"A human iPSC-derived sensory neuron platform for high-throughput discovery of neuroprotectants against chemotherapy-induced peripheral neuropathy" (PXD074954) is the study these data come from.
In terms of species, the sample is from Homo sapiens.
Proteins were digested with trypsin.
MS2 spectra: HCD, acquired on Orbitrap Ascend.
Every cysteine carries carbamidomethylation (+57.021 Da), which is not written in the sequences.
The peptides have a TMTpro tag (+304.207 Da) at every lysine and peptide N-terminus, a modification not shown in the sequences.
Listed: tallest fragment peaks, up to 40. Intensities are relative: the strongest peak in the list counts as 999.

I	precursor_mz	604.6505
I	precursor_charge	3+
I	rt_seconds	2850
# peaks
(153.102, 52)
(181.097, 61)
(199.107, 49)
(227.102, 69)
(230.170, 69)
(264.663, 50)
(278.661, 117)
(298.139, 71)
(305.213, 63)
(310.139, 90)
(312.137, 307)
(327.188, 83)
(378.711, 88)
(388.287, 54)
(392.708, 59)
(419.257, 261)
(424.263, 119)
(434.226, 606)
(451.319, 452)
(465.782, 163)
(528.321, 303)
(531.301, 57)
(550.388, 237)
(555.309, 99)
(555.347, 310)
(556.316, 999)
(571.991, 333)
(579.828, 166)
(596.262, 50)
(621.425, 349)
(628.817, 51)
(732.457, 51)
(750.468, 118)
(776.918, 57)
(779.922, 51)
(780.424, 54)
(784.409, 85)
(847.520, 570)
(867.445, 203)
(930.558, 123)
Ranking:
- NHPMT(+79.97)PEAVK [99%]
Mods: phosphorylation on T5
Calculated monoisotopic mass: 1810.9298 Da
Mass error: -0.1 ppm
Explained intensity: 81%
Backbone bonds with an ion: 9 of 9
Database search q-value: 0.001
Organism: Homo sapiens
Neutral mass: 1810.930 Da
Identified fragments:
199.107	internal-PE-CO
227.102	internal-PE
278.661	b2^2
298.139	internal-PEA
305.213	intact tag
327.188	b3^2
392.708	b4^2
419.257	b1
424.263	y5^2
434.226	b5-H3PO4^2
451.319	y1
465.782	y6-H3PO4^2
528.321	a2
531.301	y7-H3PO4^2
550.388	y2
556.316	b2
571.991	precursor-H3PO4^3
579.828	y8-H3PO4^2
596.262	b7^2
621.425	y3
628.817	y8^2
732.457	y4-H2O
750.468	y4
784.409	b4
847.520	y5
867.445	b5-H3PO4
930.558	y6-H3PO4